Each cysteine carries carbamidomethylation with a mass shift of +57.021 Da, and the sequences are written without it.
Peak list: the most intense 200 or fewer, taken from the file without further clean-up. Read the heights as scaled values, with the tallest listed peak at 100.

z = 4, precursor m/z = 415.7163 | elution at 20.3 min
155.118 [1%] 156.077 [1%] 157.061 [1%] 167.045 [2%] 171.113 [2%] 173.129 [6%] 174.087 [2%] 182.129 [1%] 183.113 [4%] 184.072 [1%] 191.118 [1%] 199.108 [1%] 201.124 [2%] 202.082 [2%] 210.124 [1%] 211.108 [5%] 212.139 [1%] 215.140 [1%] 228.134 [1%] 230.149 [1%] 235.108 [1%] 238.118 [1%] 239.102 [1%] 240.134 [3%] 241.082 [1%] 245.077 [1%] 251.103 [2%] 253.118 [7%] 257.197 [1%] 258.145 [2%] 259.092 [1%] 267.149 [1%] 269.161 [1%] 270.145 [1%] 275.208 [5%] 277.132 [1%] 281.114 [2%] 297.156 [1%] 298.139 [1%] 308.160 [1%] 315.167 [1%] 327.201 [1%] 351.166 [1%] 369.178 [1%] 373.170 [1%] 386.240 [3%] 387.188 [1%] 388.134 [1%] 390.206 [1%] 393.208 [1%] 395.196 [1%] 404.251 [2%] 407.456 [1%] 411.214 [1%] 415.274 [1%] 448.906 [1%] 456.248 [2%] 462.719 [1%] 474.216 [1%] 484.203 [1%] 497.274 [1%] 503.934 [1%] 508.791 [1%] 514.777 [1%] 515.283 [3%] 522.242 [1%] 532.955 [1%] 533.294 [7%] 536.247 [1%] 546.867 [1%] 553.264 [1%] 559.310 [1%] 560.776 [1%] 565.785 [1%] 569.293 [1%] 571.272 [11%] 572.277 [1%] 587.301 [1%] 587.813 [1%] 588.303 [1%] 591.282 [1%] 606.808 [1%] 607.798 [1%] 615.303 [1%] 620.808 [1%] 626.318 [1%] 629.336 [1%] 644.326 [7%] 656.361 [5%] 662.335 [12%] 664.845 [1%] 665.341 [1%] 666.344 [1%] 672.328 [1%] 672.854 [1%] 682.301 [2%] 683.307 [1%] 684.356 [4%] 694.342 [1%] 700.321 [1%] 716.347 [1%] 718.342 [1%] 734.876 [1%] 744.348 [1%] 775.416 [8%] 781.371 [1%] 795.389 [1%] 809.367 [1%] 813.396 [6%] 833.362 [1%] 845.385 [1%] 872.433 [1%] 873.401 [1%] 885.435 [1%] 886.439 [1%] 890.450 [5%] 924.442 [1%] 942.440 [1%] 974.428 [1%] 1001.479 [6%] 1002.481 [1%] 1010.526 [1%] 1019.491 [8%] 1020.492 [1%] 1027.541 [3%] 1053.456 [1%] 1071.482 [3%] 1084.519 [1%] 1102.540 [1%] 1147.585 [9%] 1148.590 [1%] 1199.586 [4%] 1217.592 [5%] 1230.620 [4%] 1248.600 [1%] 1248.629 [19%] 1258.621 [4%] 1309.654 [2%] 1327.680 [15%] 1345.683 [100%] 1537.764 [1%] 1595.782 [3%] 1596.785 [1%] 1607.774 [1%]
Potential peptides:
1. NSLPTKEDIEEEKK [99%]
Modified residues: none; Molecular formula: C70H118N18O28; Calculated mass: 1658.8363 Da; Precursor error: -0.1 ppm; Cleavages seen: 11 of 13; Source protein: Thymosin beta (LOC113113415, A0A6P6QPA7); Precursor neutral mass: 1658.836 Da; Residues the ladder does not order: N1-S2
Annotation: 171.113 PT-CO internal, 173.129 SL-CO internal, 174.087 a2, 183.113 SL-H2O internal, 184.072 b2-H2O, 199.108 PT internal, 201.124 SL internal, 202.082 b2, 212.139 TK-H2O internal, 230.149 TK internal, 241.082 EE-H2O internal, 245.077 ED internal, 257.197 y2-H2O, 258.145 y4-H2O²⁺, 259.092 EE internal, 267.149 y4²⁺, 275.208 y2, 297.156 b3-H2O, 298.139 b3-NH3, 315.167 b3, 327.201 PTK internal, 369.178 EEK-H2O internal, 373.170 KED internal, 386.240 y3-H2O, 387.188 EEK internal, 388.134 EEE internal, 395.196 b4-NH3, 404.251 y3, 411.214 precursor-H2O⁴⁺, 456.248 PTKE internal, 474.216 TKED internal, 515.283 y4-H2O, 533.294 y4, 565.785 y9-NH3²⁺, 571.272 PTKED internal, 572.277 PTKED internal M+1, 644.326 y5-H2O, 662.335 y5, 684.356 PTKEDI internal, 775.416 y6, 872.433 y7-H2O, 885.435 b8, 886.439 b8 M+1, 890.450 y7, 1001.479 y8-H2O, 1002.481 y8-H2O M+1, 1019.491 y8, 1020.492 y8 M+1, 1147.585 y9, 1148.590 y9 M+1, 1230.620 y10-H2O, 1248.629 y10, 1327.680 y11-H2O, 1345.683 y11

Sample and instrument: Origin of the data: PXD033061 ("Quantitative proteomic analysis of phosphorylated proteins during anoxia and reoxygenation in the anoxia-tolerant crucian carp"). Sample origin: Carassius carassius. Sample conditions: material: brain; extract: phosphopeptides (TiO2 enrichment). Digest: trypsin. Tandem mass spectra were obtained on Q Exactive.